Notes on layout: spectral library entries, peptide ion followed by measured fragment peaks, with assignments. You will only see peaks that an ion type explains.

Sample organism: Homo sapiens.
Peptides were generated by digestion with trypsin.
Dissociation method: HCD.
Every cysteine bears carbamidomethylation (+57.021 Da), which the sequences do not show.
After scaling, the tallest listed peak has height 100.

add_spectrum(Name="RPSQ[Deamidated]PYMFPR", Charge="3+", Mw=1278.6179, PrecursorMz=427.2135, ms2=[(120.08, 12.2, "immonium F"), (136.08, 31.2, "immonium Y"), (157.11, 1.6, "y1-18"), (158.09, 3.7, "y1-17"), (175.12, 18.3, "y1"), (233.13, 10.9, "int PY-28"), (237.13, 1.6, "b2-17"), (251.12, 3.6, "int MF-28"), (254.16, 13.4, "b2"), (255.14, 21.9, "y2-17"), (261.12, 1.6, "int PY"), (272.17, 28.3, "y2"), (279.12, 1.1, "int MF"), (284.15, 1.6, "b5^2"), (323.18, 10.0, "b3-18"), (341.19, 8.3, "b3"), (402.21, 4.5, "y3-17"), (405.70, 4.8, "y6^2"), (419.24, 42.1, "y3"), (442.24, 21.8, "a4"), (452.22, 3.6, "b4-18"), (470.24, 86.3, "b4"), (550.28, 100.0, "y4"), (567.29, 34.9, "b5"), (702.36, 18.3, "a6"), (712.34, 6.5, "b6-18"), (713.34, 28.4, "y5"), (730.35, 36.4, "b6"), (810.40, 9.3, "y6"), (833.40, 4.7, "a7"), (861.39, 5.9, "b7")])
Estimated confidence: 99%

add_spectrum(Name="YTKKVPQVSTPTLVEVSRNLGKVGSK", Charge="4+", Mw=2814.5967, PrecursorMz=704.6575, ms2=[(198.12, 4.8, "int PQ-28"), (199.11, 11.2, "int TP"), (226.12, 23.3, "int PQ"), (234.15, 4.4, "y2"), (237.12, 20.5, "a2"), (265.12, 9.1, "b2"), (291.17, 20.3, "y3"), (294.18, 6.9, "int PTL-18"), (312.19, 6.2, "int PTL"), (325.19, 10.8, "int VPQ"), (356.27, 5.4, "int KKV"), (390.24, 17.7, "y4"), (414.73, 8.7, "b7-17^2"), (423.25, 10.1, "b7^2"), (457.31, 4.5, "int TKKV"), (464.27, 4.1, "b8-17^2"), (472.78, 8.6, "b8^2"), (516.30, 4.4, "b9^2"), (562.00, 18.3, "y16^3"), (566.83, 4.4, "b10^2"), (572.84, 4.3, "y11^2"), (575.35, 8.1, "y6"), (602.37, 6.4, "b5-18"), (620.38, 20.3, "b5"), (637.37, 12.0, "y12^2"), (686.90, 20.8, "y13^2"), (743.44, 24.1, "y14^2"), (793.96, 26.9, "y15^2"), (833.49, 13.5, "y16-18^2"), (842.49, 100.0, "y16^2"), (845.49, 7.9, "b7"), (884.51, 7.5, "y17-17^2"), (893.01, 17.6, "y17^2"), (927.54, 5.0, "b8-17"), (936.53, 34.3, "y18^2"), (986.07, 11.4, "y19^2"), (1045.61, 6.4, "y10"), (1098.62, 11.5, "y21^2"), (1144.68, 5.9, "y11"), (1273.72, 10.1, "y12"), (1372.79, 7.1, "y13")])
Estimated confidence: 99%